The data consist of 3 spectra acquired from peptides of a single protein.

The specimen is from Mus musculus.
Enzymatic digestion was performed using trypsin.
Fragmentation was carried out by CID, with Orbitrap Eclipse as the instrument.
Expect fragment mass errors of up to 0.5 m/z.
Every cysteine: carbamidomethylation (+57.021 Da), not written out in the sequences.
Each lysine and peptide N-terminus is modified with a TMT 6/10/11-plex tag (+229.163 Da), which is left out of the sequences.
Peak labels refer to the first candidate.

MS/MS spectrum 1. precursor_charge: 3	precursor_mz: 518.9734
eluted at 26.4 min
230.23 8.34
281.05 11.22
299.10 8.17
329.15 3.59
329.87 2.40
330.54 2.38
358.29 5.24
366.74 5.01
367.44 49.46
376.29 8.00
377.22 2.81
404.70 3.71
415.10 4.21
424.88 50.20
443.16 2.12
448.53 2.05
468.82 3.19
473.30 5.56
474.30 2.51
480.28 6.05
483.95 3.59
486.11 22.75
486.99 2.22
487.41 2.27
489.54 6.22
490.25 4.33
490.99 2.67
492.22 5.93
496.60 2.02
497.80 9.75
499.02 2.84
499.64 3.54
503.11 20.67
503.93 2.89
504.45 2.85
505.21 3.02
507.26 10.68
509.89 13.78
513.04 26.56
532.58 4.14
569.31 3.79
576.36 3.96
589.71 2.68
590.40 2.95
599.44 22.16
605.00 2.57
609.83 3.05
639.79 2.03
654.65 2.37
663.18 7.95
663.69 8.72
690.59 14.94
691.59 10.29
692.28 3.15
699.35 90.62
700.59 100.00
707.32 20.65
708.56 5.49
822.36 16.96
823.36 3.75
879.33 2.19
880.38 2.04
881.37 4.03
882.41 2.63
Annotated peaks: [(376.29, "y1"), (367.44, "y2++"), (424.88, "y3++"), (599.44, "y6++"), (505.21, "b2"), (707.32, "b4"), (822.36, "b5"), (513.04, "parent-H2O+++"), (377.22, "y1 isotope"), (823.36, "b5 isotope")]
Assignment: QFSDDKK
Confidence in the match: 95%

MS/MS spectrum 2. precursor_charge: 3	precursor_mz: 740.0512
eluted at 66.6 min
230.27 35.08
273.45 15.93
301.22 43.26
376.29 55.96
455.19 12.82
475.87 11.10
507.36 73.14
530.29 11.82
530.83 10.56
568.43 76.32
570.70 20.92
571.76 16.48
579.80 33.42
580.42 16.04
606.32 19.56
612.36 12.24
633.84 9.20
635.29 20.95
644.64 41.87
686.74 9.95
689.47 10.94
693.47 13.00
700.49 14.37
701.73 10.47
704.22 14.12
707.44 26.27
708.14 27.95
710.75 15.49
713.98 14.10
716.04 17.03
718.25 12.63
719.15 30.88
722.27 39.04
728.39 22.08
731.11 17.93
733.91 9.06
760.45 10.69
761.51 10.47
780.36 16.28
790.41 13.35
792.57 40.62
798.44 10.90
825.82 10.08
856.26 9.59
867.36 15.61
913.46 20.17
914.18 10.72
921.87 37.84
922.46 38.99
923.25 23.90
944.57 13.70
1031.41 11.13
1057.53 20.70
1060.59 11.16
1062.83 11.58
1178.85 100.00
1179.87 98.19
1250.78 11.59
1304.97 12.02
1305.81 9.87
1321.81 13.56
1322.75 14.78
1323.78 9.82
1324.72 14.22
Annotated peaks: [(376.29, "y1"), (507.36, "y2"), (635.29, "y3"), (798.44, "y4"), (913.46, "y5"), (1060.59, "y6"), (530.83, "y6++"), (1057.53, "b8"), (579.80, "b9++"), (710.75, "b11++"), (792.57, "b12++"), (921.87, "b14++"), (693.47, "y9-H2O++"), (612.36, "b4-NH3"), (644.64, "b10-H2O++"), (530.29, "a3"), (944.57, "y14++ or b7")]
Assignment: TINAGEELTFDYQMK
Confidence in the match: 99%

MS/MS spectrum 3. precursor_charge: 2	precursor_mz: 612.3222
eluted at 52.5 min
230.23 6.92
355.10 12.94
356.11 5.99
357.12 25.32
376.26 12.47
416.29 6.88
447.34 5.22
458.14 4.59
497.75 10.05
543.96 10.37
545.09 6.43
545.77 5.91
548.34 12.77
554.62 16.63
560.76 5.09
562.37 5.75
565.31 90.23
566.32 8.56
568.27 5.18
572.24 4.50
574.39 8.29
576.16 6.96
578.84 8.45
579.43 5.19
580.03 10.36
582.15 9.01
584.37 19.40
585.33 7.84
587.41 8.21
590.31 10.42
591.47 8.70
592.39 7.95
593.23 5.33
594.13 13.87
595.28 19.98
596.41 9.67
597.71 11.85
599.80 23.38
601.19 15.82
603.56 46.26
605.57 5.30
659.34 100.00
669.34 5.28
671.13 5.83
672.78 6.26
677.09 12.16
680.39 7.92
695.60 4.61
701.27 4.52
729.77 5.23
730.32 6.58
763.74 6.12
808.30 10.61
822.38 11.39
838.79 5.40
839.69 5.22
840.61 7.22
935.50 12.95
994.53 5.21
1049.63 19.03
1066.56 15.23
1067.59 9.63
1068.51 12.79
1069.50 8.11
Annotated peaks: [(565.31, "y4"), (680.39, "y5"), (808.30, "y6"), (416.29, "b1"), (659.34, "b3"), (822.38, "b4"), (935.50, "b5"), (1049.63, "b6"), (603.56, "parent-H2O++"), (566.32, "y4 isotope")]
Assignment: WQDYLNR
Confidence in the match: 99%

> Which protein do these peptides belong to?
Histone-lysine N-methyltransferase SUV39H2 (Suv39h2, Q9EQQ0).

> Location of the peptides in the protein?
QFSDDKK (163-169), WQDYLNR (207-213), TINAGEELTFDYQMK (428-442).

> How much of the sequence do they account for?
The peptides include 29 of the 477 residues of the protein (6%).